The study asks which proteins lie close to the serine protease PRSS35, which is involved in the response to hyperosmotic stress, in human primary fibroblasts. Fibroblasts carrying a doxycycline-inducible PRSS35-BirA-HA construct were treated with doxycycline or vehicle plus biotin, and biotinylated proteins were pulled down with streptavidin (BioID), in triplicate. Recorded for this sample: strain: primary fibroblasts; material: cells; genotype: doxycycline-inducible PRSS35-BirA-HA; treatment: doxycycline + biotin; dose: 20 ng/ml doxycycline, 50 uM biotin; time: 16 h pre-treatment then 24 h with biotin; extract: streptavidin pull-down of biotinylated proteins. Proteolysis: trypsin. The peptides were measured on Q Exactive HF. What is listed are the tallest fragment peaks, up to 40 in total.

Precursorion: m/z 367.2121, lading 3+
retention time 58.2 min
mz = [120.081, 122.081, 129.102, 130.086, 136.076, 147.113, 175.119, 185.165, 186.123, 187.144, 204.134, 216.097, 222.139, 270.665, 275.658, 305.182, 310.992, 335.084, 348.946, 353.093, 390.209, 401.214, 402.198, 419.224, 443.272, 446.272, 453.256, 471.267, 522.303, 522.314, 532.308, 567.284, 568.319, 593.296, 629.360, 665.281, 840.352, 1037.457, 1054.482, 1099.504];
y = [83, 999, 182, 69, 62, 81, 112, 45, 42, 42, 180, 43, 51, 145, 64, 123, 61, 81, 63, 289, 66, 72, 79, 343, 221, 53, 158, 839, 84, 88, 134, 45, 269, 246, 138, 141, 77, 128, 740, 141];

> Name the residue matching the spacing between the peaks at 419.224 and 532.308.
Peak-to-peak difference 113.084; matches leucine or isoleucine (L/I), residue mass 113.084.

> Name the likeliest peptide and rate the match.
  LRGGSPLNTGK - high, 99%

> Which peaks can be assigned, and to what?
147.113 [y_1], 204.134 [y_2], 305.182 [y_3], 419.224 [y_4], 532.308 [y_5], 629.360 [y_6], 471.267 [b_5], 568.319 [b_6], 129.102 [y_1-H2O], 130.086 [y_1-NH3], 186.123 [y_2-H2O], 401.214 [y_4-H2O], 402.198 [y_4-NH3], 453.256 [b_5-H2O], 275.658 [b_6-H2O²⁺], 443.272 [a_5]